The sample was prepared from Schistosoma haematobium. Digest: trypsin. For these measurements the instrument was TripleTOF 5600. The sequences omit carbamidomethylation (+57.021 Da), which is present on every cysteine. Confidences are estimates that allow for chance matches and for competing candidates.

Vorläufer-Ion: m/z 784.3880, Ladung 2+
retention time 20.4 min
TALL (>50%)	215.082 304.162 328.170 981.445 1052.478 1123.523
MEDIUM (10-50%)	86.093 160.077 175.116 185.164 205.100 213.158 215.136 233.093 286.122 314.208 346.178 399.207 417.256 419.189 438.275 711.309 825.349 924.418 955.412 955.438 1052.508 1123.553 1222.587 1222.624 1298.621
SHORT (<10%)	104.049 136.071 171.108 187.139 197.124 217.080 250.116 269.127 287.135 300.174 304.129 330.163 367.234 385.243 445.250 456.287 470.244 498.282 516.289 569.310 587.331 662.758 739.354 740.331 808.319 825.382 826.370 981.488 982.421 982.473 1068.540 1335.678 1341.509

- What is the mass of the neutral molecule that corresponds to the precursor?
  1566.761 Da, obtained as 2 × (m/z − 1.00728).

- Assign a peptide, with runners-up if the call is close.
  MTLVAAGVNYEDER (almost certain, 99%)

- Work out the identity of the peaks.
  86.093,immonium L/I
175.116,y(1)
205.100,a(2)
215.082,b(2)-H2O
233.093,b(2)
287.135,y(2)-NH3
304.162,y(2)
328.170,b(3)-H2O
346.178,b(3)
417.256,a(4)
419.189,y(3)
445.250,b(4)
498.282,b(5)-H2O
516.289,b(5)
569.310,b(6)-H2O
587.331,b(6)
711.309,y(5)
808.319,y(6)-NH3
825.349,y(6)
924.418,y(7)
981.445,y(8)
1052.478,y(9)
1123.523,y(10)
1222.587,y(11)
1335.678,y(12)

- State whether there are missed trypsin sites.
  None were missed.

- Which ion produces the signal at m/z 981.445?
  Peak m/z 981.445 -> y(8): the last 8 residues (GVNYEDER), charge 1+.

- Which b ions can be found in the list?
  b2, b3, b4, b5 and b6.